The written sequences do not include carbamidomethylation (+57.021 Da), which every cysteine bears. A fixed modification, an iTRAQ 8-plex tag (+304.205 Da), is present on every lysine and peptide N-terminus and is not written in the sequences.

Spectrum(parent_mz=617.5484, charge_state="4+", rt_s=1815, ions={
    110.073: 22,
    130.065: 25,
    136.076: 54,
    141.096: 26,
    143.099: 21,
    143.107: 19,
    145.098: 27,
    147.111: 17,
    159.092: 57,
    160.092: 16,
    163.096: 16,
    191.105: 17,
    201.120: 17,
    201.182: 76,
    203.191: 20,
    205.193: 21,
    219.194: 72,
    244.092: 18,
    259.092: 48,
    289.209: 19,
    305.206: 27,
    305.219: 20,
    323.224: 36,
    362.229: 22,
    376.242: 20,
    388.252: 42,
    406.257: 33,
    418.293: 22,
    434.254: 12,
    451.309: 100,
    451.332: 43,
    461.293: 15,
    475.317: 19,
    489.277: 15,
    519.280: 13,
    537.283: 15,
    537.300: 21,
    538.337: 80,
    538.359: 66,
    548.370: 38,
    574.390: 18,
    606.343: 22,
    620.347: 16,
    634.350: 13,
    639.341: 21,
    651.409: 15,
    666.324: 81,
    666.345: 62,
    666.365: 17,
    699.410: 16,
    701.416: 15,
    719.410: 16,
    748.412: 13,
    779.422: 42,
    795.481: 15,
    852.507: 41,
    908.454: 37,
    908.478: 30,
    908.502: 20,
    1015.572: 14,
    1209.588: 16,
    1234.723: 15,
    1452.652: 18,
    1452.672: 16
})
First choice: TMELEWDNEYGSGISK [almost certain]
Modifications: only the fixed ones
Elemental formula: C94[13C]14H167N25[15N]2O36S
Monoisotopic mass: 2466.2198 Da
Precursor error: -22.4 ppm
Matched intensity: 32%
Bond coverage: 11 of 15
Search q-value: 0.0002
Observed mass: 2466.164 Da
Order not shown by the fragments: W6-D7, N8-E9, S12-I14
Peak labels:
| m/z | ion |
|---|---|
| 136.076 | imm Y |
| 159.092 | imm W |
| 160.092 | imm W isotope |
| 406.257 | b(1) |
| 451.309 | y(1) |
| 519.280 | b(2)-H2O |
| 537.300 | b(2) |
| 538.359 | y(2) |
| 666.345 | b(3) |
| 779.422 | b(4) |
| 795.481 | y(5) |
| 852.507 | y(6) |
| 908.478 | b(5) |
| 1015.572 | y(7) |
| 1209.588 | b(7) |
| 1452.652 | b(9) |

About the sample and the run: The biological source of the sample is Arachis hypogaea. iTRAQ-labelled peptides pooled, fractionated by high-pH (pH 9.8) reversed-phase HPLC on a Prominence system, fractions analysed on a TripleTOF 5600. Sample conditions: run type: fraction series; material: shell; extract: high-pH reversed-phase peptide fraction; itraq channels: mixed treatment conditions. Protein cleavage by trypsin. The instrument used was TripleTOF 5600.